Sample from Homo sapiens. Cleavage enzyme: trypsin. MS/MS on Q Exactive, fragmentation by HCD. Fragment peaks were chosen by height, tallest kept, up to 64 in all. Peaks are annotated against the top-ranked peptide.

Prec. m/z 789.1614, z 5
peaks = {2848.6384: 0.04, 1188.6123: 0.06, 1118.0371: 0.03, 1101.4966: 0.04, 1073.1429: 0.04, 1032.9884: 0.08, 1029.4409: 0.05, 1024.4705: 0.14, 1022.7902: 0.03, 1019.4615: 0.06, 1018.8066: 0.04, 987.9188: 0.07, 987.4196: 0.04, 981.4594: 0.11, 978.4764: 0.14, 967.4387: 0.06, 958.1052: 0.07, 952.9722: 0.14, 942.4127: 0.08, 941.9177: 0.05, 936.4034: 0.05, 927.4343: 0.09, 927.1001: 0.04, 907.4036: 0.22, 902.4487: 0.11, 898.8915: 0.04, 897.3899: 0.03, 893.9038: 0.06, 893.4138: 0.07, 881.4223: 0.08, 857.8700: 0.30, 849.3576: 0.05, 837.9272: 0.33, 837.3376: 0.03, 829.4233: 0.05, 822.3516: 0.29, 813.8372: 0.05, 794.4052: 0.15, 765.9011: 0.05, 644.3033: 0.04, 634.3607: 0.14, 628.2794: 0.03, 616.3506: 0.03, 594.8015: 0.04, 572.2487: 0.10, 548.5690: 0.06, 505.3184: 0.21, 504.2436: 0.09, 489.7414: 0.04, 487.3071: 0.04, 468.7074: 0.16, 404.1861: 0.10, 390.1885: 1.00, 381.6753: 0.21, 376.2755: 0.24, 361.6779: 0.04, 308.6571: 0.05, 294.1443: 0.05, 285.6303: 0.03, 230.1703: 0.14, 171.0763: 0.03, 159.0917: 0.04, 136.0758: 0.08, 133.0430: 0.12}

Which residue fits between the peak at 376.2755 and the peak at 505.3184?
The distance between the peaks is 129.0429, which fits the residue mass of glutamate (E), 129.0426.

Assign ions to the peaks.
376.2755: y1 | 505.3184: y2 | 634.3607: y3 | 881.4223: y5 | 978.4764: y6 | 489.7414: y6^2 | 1188.6123: y8 | 765.9011: y10^2 | 837.9272: y12^2 | 902.4487: y13^2 | 952.9722: y14^2 | 1032.9884: y15^2 | 1118.0371: y17^2 | 927.1001: y22^3 | 981.4594: y23^3 | 1024.4705: y24^3 | 504.2436: b2 | 487.3071: y2-H2O | 616.3506: y3-H2O | 644.3033: b4-CH4SO | 936.4034: b6-CH4SO | 133.0430: C(cam) immonium | 136.0758: Y immonium | 159.0917: W immonium | 230.1703: whole tag | 927.4343: y22^3+i

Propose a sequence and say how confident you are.
1. (tmt)-C(cam)NM(ox)GYEYSERGDAVC(cam)TESGWRPLPSC(cam)EEK(tmt), confident, 99%